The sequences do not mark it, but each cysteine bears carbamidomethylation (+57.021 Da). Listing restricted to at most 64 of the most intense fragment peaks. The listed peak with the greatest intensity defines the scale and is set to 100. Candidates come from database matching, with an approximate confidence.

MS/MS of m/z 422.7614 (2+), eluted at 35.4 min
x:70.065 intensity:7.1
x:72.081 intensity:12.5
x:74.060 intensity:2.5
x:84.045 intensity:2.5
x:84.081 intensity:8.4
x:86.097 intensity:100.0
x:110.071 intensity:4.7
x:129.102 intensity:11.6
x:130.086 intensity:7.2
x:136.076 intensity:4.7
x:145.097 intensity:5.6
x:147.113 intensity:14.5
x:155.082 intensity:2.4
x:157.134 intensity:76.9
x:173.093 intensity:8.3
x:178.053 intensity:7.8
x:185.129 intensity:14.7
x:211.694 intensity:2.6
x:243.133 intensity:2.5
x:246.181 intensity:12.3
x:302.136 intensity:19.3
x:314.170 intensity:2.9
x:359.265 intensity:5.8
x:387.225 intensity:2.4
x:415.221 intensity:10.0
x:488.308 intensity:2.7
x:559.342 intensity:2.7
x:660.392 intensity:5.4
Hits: {"ALTAEIVK": "99%"}
Mods: none; Formula: C38H69N9O12; Bonds covered: 6 of 7; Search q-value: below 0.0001; Precursor neutral mass: 843.508 Da
Ions assigned:
x:70.065 intensity:7.1 ann:?
x:72.081 intensity:12.5 ann:imm V
x:74.060 intensity:2.5 ann:imm T
x:84.045 intensity:2.5 ann:imm E-H2O
x:84.081 intensity:8.4 ann:imm K-NH3
x:86.097 intensity:100.0 ann:imm L/I
x:110.071 intensity:4.7 ann:?
x:129.102 intensity:11.6 ann:y1-H2O
x:130.086 intensity:7.2 ann:y1-NH3
x:136.076 intensity:4.7 ann:?
x:145.097 intensity:5.6 ann:internal TA-CO
x:147.113 intensity:14.5 ann:y1
x:155.082 intensity:2.4 ann:internal TA-H2O
x:157.134 intensity:76.9 ann:a2
x:173.093 intensity:8.3 ann:internal TA
x:178.053 intensity:7.8 ann:?
x:185.129 intensity:14.7 ann:b2
x:211.694 intensity:2.6 ann:?
x:243.133 intensity:2.5 ann:internal EI
x:246.181 intensity:12.3 ann:y2
x:302.136 intensity:19.3 ann:internal TAE
x:314.170 intensity:2.9 ann:internal AEI
x:359.265 intensity:5.8 ann:y3
x:387.225 intensity:2.4 ann:?
x:415.221 intensity:10.0 ann:internal LTAE
x:488.308 intensity:2.7 ann:y4
x:559.342 intensity:2.7 ann:y5
x:660.392 intensity:5.4 ann:y6

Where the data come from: Proteins were digested with trypsin. Instrument of acquisition: Q Exactive.